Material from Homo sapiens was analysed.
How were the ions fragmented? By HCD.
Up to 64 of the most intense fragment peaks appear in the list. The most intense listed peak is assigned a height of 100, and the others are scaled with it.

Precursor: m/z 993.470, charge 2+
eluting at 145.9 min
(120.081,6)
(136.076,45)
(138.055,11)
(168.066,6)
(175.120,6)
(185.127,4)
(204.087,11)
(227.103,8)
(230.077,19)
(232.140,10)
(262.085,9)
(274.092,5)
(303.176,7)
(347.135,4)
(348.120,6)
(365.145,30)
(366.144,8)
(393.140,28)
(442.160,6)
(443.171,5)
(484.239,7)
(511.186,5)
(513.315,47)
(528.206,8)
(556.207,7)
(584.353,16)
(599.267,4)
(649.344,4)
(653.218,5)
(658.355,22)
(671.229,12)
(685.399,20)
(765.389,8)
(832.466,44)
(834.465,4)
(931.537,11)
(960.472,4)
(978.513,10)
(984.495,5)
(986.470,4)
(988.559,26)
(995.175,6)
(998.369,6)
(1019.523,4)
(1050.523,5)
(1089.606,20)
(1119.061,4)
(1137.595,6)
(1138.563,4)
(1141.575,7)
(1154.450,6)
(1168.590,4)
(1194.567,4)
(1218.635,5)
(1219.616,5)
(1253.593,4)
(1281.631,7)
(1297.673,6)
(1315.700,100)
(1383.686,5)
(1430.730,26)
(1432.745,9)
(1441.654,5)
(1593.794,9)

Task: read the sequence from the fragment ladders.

The 2+ precursor ion, m/z 993.470, has neutral mass 1984.925 Da.

y fragments, read from the C-terminus, starting with one water and one proton (19.018):
y1 175.120: +156.102 = R
y2 232.140: +57.020 = G
y3 303.176: +71.036 = A
y5 513.315: +210.139 = perhaps L/I + P (order unknown)
y6 584.353: +71.038 = A
y7 685.399: +101.046 = T
y8 832.466: +147.067 = F
y9 931.537: +99.071 = V
y10 988.559: +57.022 = G
y11 1089.606: +101.047 = T
y13 1315.700: +226.094 = perhaps E + P (order unknown)
y14 1430.730: +115.030 = D
y15 1593.794: +163.064 = Y
From the last y ion to the intact peptide (MH+): 392.14 = a gap of unknown composition

From a start of one proton (1.007), the b ions read from the N-terminal end:
b ion 230.077: +229.070 = perhaps D + N (order unknown)
b ion 393.140: +163.063 = Y
b ion 556.207: +163.067 = Y
b ion 671.229: +115.022 = D
b ion 998.369: +327.140 = a gap of unknown composition

From these steps alone: [229.070 Da]YYD[226.094 Da]TGVFTA[210.139 Da]AGR.

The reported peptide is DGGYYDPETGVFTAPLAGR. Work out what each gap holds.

DGG accounts for the 229.070 gap (calc. 229.070).
PE accounts for the 226.094 gap (calc. 226.095).
PL accounts for the 210.139 gap (calc. 210.137).
The whole peptide comes to 1984.917 Da, against 1984.925 measured.

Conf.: 99%
Fragment assignments: y(13) = 1315.700, y(5) = 513.315, imm(Y) = 136.076, y(8) = 832.466, a(4) = 365.145, b(4) = 393.140, y(14) = 1430.730, y(10) = 988.559, y(13) 2+ = 658.355, y(7) = 685.399, y(11) = 1089.606, b(3) = 230.077, y(6) = 584.353, b(6) = 671.229, y(9) = 931.537, y(2) = 232.140, y(15) = 1593.794, internal-PE = 227.103, a(5) = 528.206, y(3) = 303.176, internal-PETGV = 484.239, b(5) = 556.207, y(1) = 175.120, imm(F) = 120.081, internal-YYD = 442.160, b(9) = 998.369, b(6)-H2O = 653.218, y(13)-H2O 2+ = 649.344, internal-LA = 185.127